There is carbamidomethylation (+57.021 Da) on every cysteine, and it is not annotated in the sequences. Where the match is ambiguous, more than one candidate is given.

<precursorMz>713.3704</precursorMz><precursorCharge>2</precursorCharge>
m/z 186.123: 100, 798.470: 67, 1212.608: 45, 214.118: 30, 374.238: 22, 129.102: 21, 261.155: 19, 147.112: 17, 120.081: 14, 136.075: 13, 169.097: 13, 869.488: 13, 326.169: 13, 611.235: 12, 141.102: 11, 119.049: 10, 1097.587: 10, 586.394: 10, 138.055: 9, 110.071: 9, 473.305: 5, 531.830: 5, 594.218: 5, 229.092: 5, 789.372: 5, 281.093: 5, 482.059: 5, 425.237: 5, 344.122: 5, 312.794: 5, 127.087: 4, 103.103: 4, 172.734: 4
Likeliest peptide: NVDNNAPDLVLNK
Reliability: 99%
Could also be: none close
Chemical formula: C60H100N18O22
Calculated monoisotopic mass: 1424.7260 Da
Protein: Hypothetical lipoprotein (Fjoh_3511, A5FE51)
Position in protein: 26-38
Organism: Flavobacterium johnsoniae
Identified fragments:
m/z 186.123: 100 <a2>, 798.470: 67 <y7>, 1212.608: 45 <y11>, 214.118: 30 <b2>, 374.238: 22 <y3>, 129.102: 21 <y1-H2O>, 261.155: 19 <y2>, 147.112: 17 <y1>, 120.081: 14 <?>, 136.075: 13 <?>, 169.097: 13 <int AP>, 869.488: 13 <?>, 326.169: 13 <int PDL>, 611.235: 12 <b6-NH3>, 141.102: 11 <int AP-CO>, 119.049: 10 <?>, 1097.587: 10 <y10>, 586.394: 10 <y5>, 138.055: 9 <?>, 110.071: 9 <?>, 473.305: 5 <y4>, 531.830: 5 <?>, 594.218: 5 <?>, 229.092: 5 <int NN>, 789.372: 5 <?>, 281.093: 5 <?>, 482.059: 5 <?>, 425.237: 5 <int PDLV>, 344.122: 5 <?>, 312.794: 5 <?>, 127.087: 4 <?>, 103.103: 4 <?>, 172.734: 4 <?>

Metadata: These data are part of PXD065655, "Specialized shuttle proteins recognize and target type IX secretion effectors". The sample under study is from Flavobacterium johnsoniae. Sample conditions: strain: CJ1827 (streptomycin-resistant derivative of ATCC 17061); material: cell lysate; medium: Casitone Yeast Extract (CYE); extract: anti-GFP co-immunoprecipitation after DSSO cross-linking. Enzymatic digestion was performed using trypsin. The peptides were measured on Q Exactive Plus. Peaks come from MaxQuant's processed lists, in which most multiply charged fragments are given as 1+.